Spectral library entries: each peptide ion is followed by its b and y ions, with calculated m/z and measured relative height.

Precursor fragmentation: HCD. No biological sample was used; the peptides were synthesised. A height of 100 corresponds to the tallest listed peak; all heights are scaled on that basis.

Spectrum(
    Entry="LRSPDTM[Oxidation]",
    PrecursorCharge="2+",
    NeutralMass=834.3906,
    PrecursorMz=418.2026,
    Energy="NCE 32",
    MZ=np.array([166.053, 267.101, 270.192, 335.680, 357.224, 569.304, 670.352, 722.314]),
    h=np.array([59, 17, 17, 3, 13, 100, 20, 2]),
    annotation=["y1", "y2", "b2", "b6++", "b3", "b5", "b6", "y6"]
)

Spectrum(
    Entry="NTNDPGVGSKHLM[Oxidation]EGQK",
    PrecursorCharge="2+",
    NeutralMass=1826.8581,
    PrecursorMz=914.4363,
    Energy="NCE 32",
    MZ=np.array([216.098, 332.193, 445.168, 461.235, 599.242, 608.271, 692.356, 698.310, 749.870, 806.891, 841.384, 858.414, 1130.562, 1286.652, 1383.705]),
    h=np.array([27, 12, 19, 7, 5, 9, 100, 8, 5, 4, 6, 10, 14, 5, 19]),
    annotation=["b2", "y3", "b4", "y4", "b6", "y5", "y13++", "b7", "y14++", "y15++", "b16++", "y7", "y10", "y12", "y13"]
)

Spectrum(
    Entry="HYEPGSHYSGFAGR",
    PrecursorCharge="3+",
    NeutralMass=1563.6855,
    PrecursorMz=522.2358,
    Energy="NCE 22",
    MZ=np.array([175.119, 301.130, 303.178, 379.185, 404.672, 430.172, 447.714, 450.246, 486.204, 491.230, 507.267, 529.720, 558.231, 568.268, 584.246, 594.299, 631.765, 632.789, 667.283, 671.278, 695.794, 714.321, 757.363, 808.337]),
    h=np.array([3, 38, 3, 5, 98, 21, 17, 6, 73, 3, 27, 33, 6, 100, 4, 90, 5, 45, 6, 19, 4, 70, 60, 11]),
    annotation=["y1", "b2", "y3", "y7++", "b7++", "b3", "y8++", "y4", "b8++", "y9++", "y5", "b9++", "b10++", "y11++", "b5", "y6", "b11++", "y12++", "b12++", "b6", "b13++", "y13++", "y7", "b7"]
)

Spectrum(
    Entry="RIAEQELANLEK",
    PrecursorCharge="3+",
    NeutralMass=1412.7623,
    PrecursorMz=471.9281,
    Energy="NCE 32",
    MZ=np.array([147.113, 235.640, 270.192, 276.155, 299.669, 341.230, 344.205, 364.190, 389.239, 470.272, 503.282, 574.320, 598.331, 629.338, 687.404, 727.373, 816.446, 840.457, 944.505, 1025.537]),
    h=np.array([16, 3, 18, 22, 3, 56, 3, 3, 20, 100, 31, 94, 63, 4, 47, 80, 19, 3, 2, 2]),
    annotation=["y1", "b4++", "b2", "y2", "b5++", "b3", "y6++", "b6++", "y3", "b4", "y4", "y5", "b5", "y11++", "y6", "b6", "y7", "b7", "y8", "b9"]
)

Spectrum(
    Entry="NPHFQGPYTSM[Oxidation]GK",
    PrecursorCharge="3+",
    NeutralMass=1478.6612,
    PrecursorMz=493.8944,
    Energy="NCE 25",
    MZ=np.array([204.134, 212.103, 248.619, 270.128, 312.648, 341.159, 349.162, 351.170, 389.685, 400.186, 428.697, 438.202, 471.217, 496.230, 521.741, 539.249, 624.289, 634.790, 681.310, 683.316, 702.313, 799.365, 856.387, 941.426]),
    h=np.array([5, 5, 2, 9, 10, 14, 4, 7, 20, 75, 22, 33, 6, 7, 3, 100, 14, 11, 64, 15, 61, 23, 17, 6]),
    annotation=["y2", "b2", "b4++", "y5++", "b5++", "b6++", "b3", "y3", "b7++", "y7++", "y8++", "y4", "b8++", "b4", "b9++", "y5", "b5", "y11++", "b6", "y12++", "y6", "y7", "y8", "b8"]
)

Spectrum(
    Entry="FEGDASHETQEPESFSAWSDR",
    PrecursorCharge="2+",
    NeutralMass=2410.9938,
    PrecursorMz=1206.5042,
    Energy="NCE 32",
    MZ=np.array([175.119, 277.118, 377.178, 449.167, 520.204, 563.257, 634.294, 721.326, 744.295, 846.345, 868.395, 873.337, 903.390, 955.427, 974.385, 982.424, 1102.444, 1181.522, 1231.486, 1310.565, 1438.623, 1539.671, 1668.714]),
    h=np.array([52, 7, 23, 5, 6, 16, 13, 27, 32, 7, 14, 48, 12, 27, 21, 8, 16, 100, 35, 29, 13, 29, 16]),
    annotation=["y1", "b2", "y3", "b4", "b5", "y4", "y5", "y6", "b7", "b15++", "y7", "b8", "y15++", "y8", "b9", "y17++", "b10", "y10", "b11", "y11", "y12", "y13", "y14"]
)

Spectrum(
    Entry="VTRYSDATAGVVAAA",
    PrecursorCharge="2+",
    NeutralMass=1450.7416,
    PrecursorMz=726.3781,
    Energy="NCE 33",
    MZ=np.array([161.092, 201.123, 232.129, 331.198, 357.224, 447.719, 483.238, 511.749, 561.283, 610.817, 722.347, 793.384, 894.432, 965.469, 1022.490, 1121.559, 1220.627, 1291.664]),
    h=np.array([20, 4, 8, 4, 3, 6, 10, 63, 34, 11, 12, 7, 11, 16, 100, 78, 19, 5]),
    annotation=["y2", "b2", "y3", "y4", "b3", "b8++", "b9++", "b10++", "b11++", "b12++", "b6", "b7", "b8", "b9", "b10", "b11", "b12", "b13"]
)